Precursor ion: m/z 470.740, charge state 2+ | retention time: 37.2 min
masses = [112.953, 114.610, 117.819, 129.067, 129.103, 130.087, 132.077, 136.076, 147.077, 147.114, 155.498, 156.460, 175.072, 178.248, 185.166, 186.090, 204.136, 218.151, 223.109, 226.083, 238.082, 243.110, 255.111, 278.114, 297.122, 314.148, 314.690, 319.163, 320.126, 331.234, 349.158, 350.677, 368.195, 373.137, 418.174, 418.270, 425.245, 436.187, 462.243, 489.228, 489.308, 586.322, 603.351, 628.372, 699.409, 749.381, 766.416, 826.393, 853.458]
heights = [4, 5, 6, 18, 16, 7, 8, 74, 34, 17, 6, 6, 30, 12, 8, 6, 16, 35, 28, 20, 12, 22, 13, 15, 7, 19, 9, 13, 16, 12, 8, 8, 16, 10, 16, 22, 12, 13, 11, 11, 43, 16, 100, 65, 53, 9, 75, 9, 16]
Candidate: SSYNASIAK
P(correct): 0.99
Formula: C40H65N11O15 | Theoretical neutral mass: 939.4662 Da | Share of listed intensity explained: 55% | Backbone bonds with an ion: 8 of 8 | Precursor neutral mass: 939.465 Da | Order not shown by the fragments: none
Ions assigned: 147.114: y1 +K; 218.151: y2 +A; 331.234: y3 +I; 418.270: y4 +S; 489.308: y5 +A; 603.351: y6 +N; 766.416: y7 +Y; 853.458: y8 +S; 175.072: b2 +SS; 129.103: y1-H2O; 130.087: y1-NH3; 586.322: y6-NH3; 749.381: y7-NH3; 320.126: b3-H2O; 147.077: a2; 186.090: int(NA); 278.114: int(YN); 436.187: int(SYNA); 136.076: imm Y
Apparently also in the isolation window: NQAPIVDGK [z=2] - 204.136: y2; 243.110: b2; 314.148: b3; 319.163: y3; 628.372: y6; 699.409: y7

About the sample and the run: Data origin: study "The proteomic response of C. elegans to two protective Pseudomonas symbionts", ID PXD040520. Species sampled: Caenorhabditis elegans. The proteins were cleaved with trypsin. Run on Orbitrap Fusion Lumos, fragmented with HCD.